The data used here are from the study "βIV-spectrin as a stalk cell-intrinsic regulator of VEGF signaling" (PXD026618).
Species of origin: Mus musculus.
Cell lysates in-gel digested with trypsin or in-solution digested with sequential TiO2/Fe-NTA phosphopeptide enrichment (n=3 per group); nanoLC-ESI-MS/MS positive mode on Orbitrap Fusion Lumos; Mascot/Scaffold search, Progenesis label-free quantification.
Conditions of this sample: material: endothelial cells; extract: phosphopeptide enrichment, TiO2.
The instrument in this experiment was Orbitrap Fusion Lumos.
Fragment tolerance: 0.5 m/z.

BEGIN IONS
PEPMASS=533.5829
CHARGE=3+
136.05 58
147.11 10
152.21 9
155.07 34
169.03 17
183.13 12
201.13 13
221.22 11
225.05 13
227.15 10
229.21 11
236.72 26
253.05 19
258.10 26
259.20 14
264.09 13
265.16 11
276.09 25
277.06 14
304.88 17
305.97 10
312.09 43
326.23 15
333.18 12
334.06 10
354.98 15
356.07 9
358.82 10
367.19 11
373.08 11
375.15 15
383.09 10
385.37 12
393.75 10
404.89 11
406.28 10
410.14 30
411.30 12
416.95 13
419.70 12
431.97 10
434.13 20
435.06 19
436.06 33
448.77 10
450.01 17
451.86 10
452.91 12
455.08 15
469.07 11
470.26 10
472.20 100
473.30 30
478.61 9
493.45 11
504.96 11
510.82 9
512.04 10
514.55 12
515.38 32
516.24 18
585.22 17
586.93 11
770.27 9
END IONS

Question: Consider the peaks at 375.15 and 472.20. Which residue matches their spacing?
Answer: Between the peaks lies a gap of 97.05, matching proline (P), for which the residue mass is 97.05.

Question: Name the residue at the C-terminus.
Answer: Lysine, symbol K.

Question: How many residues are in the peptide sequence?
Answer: Number of residues: 13.

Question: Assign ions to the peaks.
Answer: y_1 = 147.11; y_2 = 276.09; y_3 = 375.15; y_4 = 472.20; y_5 = 585.22; b_3 = 410.14; b_7^2+ = 434.13; y_2-18 = 258.10; b_3-98 = 312.09; b_9-98^2+ = 515.38; a_2 = 253.05; y_4 isotope = 473.30

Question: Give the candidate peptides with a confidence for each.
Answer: S[Phospho]IEVENDFLPVEK
Posterior probability: 0.99
Also possible: none found

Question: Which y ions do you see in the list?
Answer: y1, y2, y3, y4 and y5.

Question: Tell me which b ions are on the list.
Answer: b3 and b7.

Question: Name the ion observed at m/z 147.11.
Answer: You are looking at y_1 at m/z 147.11, which corresponds to the last residue (K), charge 1+.

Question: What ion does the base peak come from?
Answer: m/z 472.20 represents y_4, namely the last 4 residues (PVEK), charge 1+.